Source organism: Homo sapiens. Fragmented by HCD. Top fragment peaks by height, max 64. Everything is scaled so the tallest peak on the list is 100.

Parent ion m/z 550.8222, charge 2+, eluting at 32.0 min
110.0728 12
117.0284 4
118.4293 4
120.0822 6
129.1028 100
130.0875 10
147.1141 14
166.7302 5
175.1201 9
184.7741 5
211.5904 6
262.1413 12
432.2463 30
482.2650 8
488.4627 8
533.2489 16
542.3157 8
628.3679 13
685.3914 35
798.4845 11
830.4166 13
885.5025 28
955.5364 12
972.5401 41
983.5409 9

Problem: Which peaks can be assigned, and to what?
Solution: y1 +K = 147.1141, y2 +D = 262.1413, y4 +GL = 432.2463, y6 +PV = 628.3679, y7 +G = 685.3914, y8 +L = 798.4845, y9 +S = 885.5025, y10 +S = 972.5401, y1-H2O = 129.1028, y1-NH3 = 130.0875, parent-NH3(2+) = 542.3157, internal-PVGLD = 482.2650

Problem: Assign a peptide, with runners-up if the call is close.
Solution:
#1 KSSLGPVGLDK (99%)